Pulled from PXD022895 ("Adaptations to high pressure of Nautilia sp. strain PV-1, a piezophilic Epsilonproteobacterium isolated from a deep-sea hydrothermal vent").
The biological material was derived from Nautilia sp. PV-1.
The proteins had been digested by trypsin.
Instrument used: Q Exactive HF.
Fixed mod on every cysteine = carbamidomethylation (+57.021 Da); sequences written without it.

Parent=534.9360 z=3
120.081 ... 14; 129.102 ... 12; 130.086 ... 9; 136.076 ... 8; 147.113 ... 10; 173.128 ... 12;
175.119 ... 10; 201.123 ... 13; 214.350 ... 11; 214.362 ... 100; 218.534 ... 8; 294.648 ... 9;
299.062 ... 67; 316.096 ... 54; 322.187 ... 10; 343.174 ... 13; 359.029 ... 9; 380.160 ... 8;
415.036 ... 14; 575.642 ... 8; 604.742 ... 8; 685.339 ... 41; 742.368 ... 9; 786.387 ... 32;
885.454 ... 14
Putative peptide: EGM(ox)AISLVTPHEFR
P(correct): 90%
Calculated mass: 1601.7872 Da; Backbone bonds with an ion: 6 of 13; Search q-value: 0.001; Protein: ATP-dependent RNA helicase DeaD (NAMH_1555, B9L6F6); Location: 331-344; Precursor neutral mass: 1601.786 Da
Annotation:
120.081 ... 14 Imm-F; 129.102 ... 12 ?; 130.086 ... 9 ?; 136.076 ... 8 ?; 147.113 ... 10 ?; 173.128 ... 12 ?;
175.119 ... 10 y1; 201.123 ... 13 ?; 214.350 ... 11 ?; 214.362 ... 100 ?; 218.534 ... 8 ?; 294.648 ... 9 y4^2+;
299.062 ... 67 ?; 316.096 ... 54 b3-18; 322.187 ... 10 y2; 343.174 ... 13 y5^2+; 359.029 ... 9 ?; 380.160 ... 8 ?;
415.036 ... 14 ?; 575.642 ... 8 ?; 604.742 ... 8 ?; 685.339 ... 41 y5; 742.368 ... 9 ?; 786.387 ... 32 y6;
885.454 ... 14 y7